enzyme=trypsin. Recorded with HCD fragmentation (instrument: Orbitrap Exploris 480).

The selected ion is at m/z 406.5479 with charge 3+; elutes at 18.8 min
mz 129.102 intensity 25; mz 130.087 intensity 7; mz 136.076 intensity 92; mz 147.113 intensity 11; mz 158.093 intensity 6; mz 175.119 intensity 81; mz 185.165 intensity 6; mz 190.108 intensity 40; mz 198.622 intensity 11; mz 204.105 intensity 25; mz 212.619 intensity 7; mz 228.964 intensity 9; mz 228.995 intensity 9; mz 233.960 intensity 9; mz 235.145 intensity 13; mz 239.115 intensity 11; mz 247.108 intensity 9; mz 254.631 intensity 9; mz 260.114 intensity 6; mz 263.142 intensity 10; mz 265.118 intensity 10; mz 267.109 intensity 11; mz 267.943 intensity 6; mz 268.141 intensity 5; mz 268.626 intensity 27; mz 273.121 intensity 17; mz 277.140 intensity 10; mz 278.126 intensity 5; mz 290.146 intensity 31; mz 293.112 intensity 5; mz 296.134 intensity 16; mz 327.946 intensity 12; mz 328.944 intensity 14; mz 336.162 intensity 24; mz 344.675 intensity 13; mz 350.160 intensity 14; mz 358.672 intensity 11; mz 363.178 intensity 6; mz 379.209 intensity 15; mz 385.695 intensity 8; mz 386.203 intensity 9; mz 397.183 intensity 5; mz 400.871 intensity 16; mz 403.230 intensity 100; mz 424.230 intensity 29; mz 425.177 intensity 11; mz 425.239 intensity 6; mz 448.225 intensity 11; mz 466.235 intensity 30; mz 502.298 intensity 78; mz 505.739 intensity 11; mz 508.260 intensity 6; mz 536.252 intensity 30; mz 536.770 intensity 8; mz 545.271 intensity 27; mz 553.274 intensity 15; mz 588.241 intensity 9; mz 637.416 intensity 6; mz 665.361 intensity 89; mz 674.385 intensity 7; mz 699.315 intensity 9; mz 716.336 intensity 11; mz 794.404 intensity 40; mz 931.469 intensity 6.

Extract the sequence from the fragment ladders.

The precursor is at m/z 406.5479, its charge is 3+, and its neutral mass is 1216.622 Da.

We read the y series from the C-terminus, starting from water plus a proton (19.018):
y1 175.119: +156.101 = R
y2 290.146: +115.027 = D
y3 403.230: +113.084 = L/I
y4 502.298: +99.068 = V
y5 665.361: +163.063 = Y
y6 794.404: +129.043 = E
y7 931.469: +137.065 = H
Beyond the last y ion, up to the whole peptide (MH+): 286.16 = unidentified residues

The b ladder begins at 1.007 (a proton) and is read from the N-terminus:
b ion 424.230: +423.223 = unidentified residues
b ion 553.274: +129.044 = E
b ion 716.336: +163.062 = Y

Result: [286.16 Da]HEYVLDR, incomplete where a mass is shown. L = Leu or Ile.

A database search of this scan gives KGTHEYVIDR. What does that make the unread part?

286.16: KGT, 286.164 by calculation
Calculated mass 1216.620 Da; observed 1216.622 Da.

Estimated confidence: 0.99
Matched peaks: y3 (403.230); imm. Y (136.076); y5 (665.361); y1 (175.119); y4 (502.298); y6 (794.404); y2 (290.146); y7(2+) (466.235); b5-NH3 (536.252); b4 (424.230); b5-NH3(2+) (268.626); y9(2+) (545.271); b4-NH3(2+) (204.105); y2-NH3 (273.121); precursor-NH3(3+) (400.871); GTH internal (296.134); b5 (553.274); b6-NH3(2+) (350.160); b6(2+) (358.672); b6 (716.336); TH internal (239.115); HE internal (267.109); GTHE internal (425.177); b5(2+) (277.140); EY-CO internal (265.118); b6-NH3 (699.315); y3-NH3 (386.203); b4(2+) (212.619); y7 (931.469); y1-NH3 (158.093); EY internal (293.112); GTH-H2O internal (278.126)